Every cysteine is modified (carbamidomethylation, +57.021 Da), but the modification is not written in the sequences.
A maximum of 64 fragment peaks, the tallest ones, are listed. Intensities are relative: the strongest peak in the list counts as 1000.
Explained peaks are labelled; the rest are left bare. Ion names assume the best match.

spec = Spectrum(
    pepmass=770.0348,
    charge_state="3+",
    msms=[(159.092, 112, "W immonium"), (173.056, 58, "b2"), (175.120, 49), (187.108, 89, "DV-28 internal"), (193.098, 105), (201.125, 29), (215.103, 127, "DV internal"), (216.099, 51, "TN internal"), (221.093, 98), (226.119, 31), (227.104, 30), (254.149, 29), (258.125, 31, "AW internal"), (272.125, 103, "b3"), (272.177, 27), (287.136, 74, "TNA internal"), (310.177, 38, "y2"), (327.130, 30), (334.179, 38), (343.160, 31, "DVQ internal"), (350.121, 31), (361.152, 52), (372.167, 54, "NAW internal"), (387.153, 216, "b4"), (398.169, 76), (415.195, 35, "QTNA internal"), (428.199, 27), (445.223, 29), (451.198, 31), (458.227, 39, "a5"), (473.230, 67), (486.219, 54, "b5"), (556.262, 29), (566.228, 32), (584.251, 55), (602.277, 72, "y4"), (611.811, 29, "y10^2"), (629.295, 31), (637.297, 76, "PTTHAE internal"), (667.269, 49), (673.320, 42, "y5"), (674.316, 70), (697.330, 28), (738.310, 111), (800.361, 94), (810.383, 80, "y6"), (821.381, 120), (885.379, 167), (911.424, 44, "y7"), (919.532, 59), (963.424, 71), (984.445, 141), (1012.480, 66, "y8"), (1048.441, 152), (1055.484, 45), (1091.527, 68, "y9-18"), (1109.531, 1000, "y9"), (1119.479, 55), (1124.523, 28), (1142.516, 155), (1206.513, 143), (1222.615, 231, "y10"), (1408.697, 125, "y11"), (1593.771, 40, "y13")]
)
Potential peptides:
* GDVDVQTNAWLPTTHAEYYK (prob. 99%)
Mods: none
Theoretical neutral mass: 2307.0808 Da
Intensity explained: 55%
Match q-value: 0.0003
Observed mass: 2307.083 Da
Order not shown by the fragments: G1-D2, Q6-T7, N8-A9, E17-Y18, Y19-K20

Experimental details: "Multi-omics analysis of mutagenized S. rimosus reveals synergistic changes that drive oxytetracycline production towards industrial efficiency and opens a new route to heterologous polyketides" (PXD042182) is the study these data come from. The specimen is from Streptomyces rimosus subsp. rimosus. Conditions of this sample: material: cells. Protein cleavage by trypsin. The data come from Q Exactive HF. Processing: isotope clusters collapsed and converted to charge 1; other peaks left as measured.